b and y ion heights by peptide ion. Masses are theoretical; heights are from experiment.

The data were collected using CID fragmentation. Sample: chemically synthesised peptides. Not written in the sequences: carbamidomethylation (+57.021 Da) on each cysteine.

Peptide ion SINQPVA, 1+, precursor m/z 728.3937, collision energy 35
286.176=0.22 y3
315.166=0.12 b3
414.235=0.12 y4
443.225=0.91 b4
528.278=0.34 y5
540.278=0.09 b5
639.346=1.00 b6

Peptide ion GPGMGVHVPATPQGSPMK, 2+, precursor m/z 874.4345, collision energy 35
375.206=0.03 y3
499.233=0.02 b6
519.260=0.02 y5
636.292=0.07 b7
703.366=0.01 y14^2
735.361=0.60 b8
744.371=0.11 y7
768.887=0.05 y15^2
797.397=0.15 y16^2
801.382=0.02 b17^2
832.413=0.02 b9
845.419=0.05 y8
903.451=0.02 b10
916.456=0.01 y9
1004.498=0.07 b11
1013.508=1.00 y10
1112.577=0.15 y11
1229.609=0.01 b13
1249.636=0.18 y12
1286.631=0.01 b14
1373.663=0.07 b15
1405.726=0.02 y14
1601.756=0.01 b17

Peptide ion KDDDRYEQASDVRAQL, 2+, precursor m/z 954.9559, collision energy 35
474.183=0.03 b4
487.299=0.02 y4
586.367=1.00 y5
630.284=0.02 b5
701.394=0.02 y6
718.368=0.37 y12^2
775.882=0.67 y13^2
788.426=0.02 y7
789.861=0.03 b13^2
825.379=0.05 b14^2
833.395=0.68 y14^2
859.463=0.03 y8
889.409=0.09 b15^2
890.908=0.08 y15^2
922.390=0.08 b7
987.522=0.07 y9
1050.449=0.01 b8
1116.564=0.02 y10
1121.486=0.01 b9
1208.518=0.01 b10
1279.628=0.04 y11
1323.545=0.73 b11

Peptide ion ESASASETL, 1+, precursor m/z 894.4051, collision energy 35
288.119=0.05 b3
375.151=0.08 b4
446.188=0.25 b5
449.224=0.10 y4
520.261=0.15 y5
533.220=0.15 b6
607.293=0.33 y6
662.263=0.66 b7
678.330=0.20 y7
763.310=1.00 b8
765.362=0.03 y8